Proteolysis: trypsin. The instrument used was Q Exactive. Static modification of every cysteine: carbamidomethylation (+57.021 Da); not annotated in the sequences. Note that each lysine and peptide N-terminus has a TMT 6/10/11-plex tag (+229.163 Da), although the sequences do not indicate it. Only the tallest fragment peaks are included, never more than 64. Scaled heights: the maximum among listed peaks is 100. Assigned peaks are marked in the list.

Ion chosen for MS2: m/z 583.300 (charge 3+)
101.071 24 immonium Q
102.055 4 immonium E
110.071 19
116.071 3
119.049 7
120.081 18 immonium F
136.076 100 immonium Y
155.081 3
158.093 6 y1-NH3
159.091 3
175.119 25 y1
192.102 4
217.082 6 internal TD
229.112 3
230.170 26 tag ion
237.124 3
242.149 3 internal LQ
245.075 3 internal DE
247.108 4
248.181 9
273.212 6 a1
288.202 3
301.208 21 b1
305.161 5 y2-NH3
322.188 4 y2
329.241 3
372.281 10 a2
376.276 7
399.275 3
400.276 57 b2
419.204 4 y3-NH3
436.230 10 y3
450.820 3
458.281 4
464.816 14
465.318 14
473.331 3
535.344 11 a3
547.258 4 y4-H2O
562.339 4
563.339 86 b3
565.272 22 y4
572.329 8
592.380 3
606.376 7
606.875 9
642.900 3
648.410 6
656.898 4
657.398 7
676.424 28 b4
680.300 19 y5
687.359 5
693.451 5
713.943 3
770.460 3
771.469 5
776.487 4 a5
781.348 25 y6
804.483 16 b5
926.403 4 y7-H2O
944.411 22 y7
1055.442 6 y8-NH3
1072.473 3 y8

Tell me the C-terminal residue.
Arginine, symbol R.

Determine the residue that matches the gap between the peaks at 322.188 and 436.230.
Observed difference: 114.042. Matching residue: asparagine (N). Residue mass: 114.043.

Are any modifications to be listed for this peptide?
No, none.

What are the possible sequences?
#1 AVYLQYTDENFR - 99%